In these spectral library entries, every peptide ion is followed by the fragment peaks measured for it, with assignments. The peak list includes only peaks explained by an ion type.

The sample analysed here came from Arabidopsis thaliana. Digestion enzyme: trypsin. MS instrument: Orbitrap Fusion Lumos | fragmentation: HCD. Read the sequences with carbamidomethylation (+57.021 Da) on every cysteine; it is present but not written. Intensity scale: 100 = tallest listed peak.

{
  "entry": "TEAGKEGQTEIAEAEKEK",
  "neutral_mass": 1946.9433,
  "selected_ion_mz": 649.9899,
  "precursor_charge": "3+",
  "mass": [201.09, 203.10, 231.10, 258.15, 276.16, 302.14, 402.71, 404.25, 459.25, 507.23, 516.24, 533.29, 586.32, 604.33, 673.33, 715.36, 733.37, 783.36, 801.38, 804.41, 823.91, 850.43, 859.43, 902.42, 915.45, 917.49, 1031.46, 1046.53, 1147.58, 1332.66],
  "y": [9, 94, 92, 14, 12, 11, 9, 18, 10, 12, 15, 11, 11, 34, 10, 10, 37, 12, 28, 100, 29, 16, 80, 10, 11, 44, 32, 15, 14, 12],
  "label": ["EA internal", "a2+", "b2+", "y2-H2O+", "y2+", "b3+", "y7++", "y3+", "y8++", "b10-H2O++", "b10++", "y4+", "y5-H2O+", "y5+", "b7+", "y6-H2O+", "y6+", "b8-H2O+", "b8+", "y7+", "y15++", "y16-H2O++", "y16++", "b9+", "y17-NH3++", "y8+", "b10+", "y9+", "y10+", "y12+"]
}
Match confidence: 99%

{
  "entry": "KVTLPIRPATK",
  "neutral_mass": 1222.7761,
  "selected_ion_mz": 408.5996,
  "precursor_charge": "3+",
  "mass": [129.10, 130.09, 147.11, 173.13, 183.11, 187.14, 201.12, 210.16, 211.14, 215.14, 248.16, 312.19, 367.25, 382.74, 383.24, 391.75, 402.92, 416.25, 448.29, 498.81, 548.35, 572.36, 636.38, 685.43, 764.48, 765.47, 782.49, 895.57, 996.62],
  "y": [100, 20, 25, 10, 11, 51, 14, 4, 8, 12, 4, 5, 7, 6, 5, 83, 21, 6, 14, 12, 14, 6, 9, 7, 5, 5, 100, 10, 5],
  "label": ["y1-H2O+", "y1-NH3+", "y1+", "VT-CO internal", "VT-H2O internal", "TL-CO internal", "VT internal", "b2-H2O+", "b2-NH3+", "TL internal", "y2+", "b3-NH3+", "PIR internal", "y7-H2O++", "y7-NH3++", "y7++", "parent-NH3+++", "y4+", "y8++", "y9++", "y10++", "y5+", "PIRPAT internal", "y6+", "y7-H2O+", "y7-NH3+", "y7+", "y8+", "y9+"]
}
Match confidence: 99%

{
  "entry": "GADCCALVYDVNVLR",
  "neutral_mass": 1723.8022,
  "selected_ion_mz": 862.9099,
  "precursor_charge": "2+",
  "mass": [175.12, 288.20, 392.11, 404.12, 501.31, 537.30, 600.38, 715.41, 878.48, 977.54, 1090.63, 1161.67, 1321.70],
  "y": [24, 10, 15, 9, 11, 12, 41, 27, 100, 83, 59, 45, 23],
  "label": ["y1+", "y2+", "CCA internal", "b4+", "y4+", "y9-NH3++", "y5+", "y6+", "y7+", "y8+", "y9+", "y10+", "y11+"]
}
Match confidence: 99%

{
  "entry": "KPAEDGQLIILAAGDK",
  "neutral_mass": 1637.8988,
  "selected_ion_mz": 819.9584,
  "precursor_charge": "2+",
  "mass": [147.11, 226.16, 244.09, 279.18, 298.14, 319.16, 390.20, 413.17, 461.24, 541.27, 574.32, 687.40, 755.91, 811.44, 839.43, 913.58, 952.51, 1065.60, 1098.65, 1213.69, 1342.72, 1413.77, 1510.82],
  "y": [60, 26, 25, 37, 27, 61, 82, 24, 84, 32, 64, 50, 48, 100, 49, 30, 47, 44, 32, 27, 30, 26, 33],
  "label": ["y1+", "b2+", "AGD internal", "b3-H2O+", "PAE internal", "y3+", "y4+", "PAED internal", "y5+", "b5+", "y6+", "y7+", "y15++", "parent-NH3++", "b8+", "y9+", "b9+", "b10+", "y11+", "y12+", "y13+", "y14+", "y15+"]
}
Match confidence: 99%

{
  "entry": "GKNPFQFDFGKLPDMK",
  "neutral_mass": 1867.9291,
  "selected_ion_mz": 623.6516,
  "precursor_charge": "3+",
  "mass": [169.10, 186.12, 278.15, 282.16, 283.14, 300.17, 359.17, 373.19, 468.26, 490.23, 599.30, 603.32, 635.29, 654.82, 663.34, 736.87, 737.37, 785.39, 788.43, 842.42, 934.44, 935.50, 1050.53, 1197.60, 1325.66],
  "y": [10, 88, 100, 14, 15, 42, 10, 24, 15, 63, 10, 51, 16, 13, 11, 12, 13, 62, 25, 29, 12, 24, 22, 28, 13],
  "label": ["b2-NH3+", "b2+", "y2+", "b3-H2O+", "b3-NH3+", "b3+", "NPF internal", "PFQ internal", "y8++", "y4+", "y10++", "y5+", "PFQFD internal", "y11-NH3++", "y11++", "y12++", "y12++ M+1", "y13++", "y7+", "y14++", "b8+", "y8+", "y9+", "y10+", "y11+"]
}
Match confidence: 99%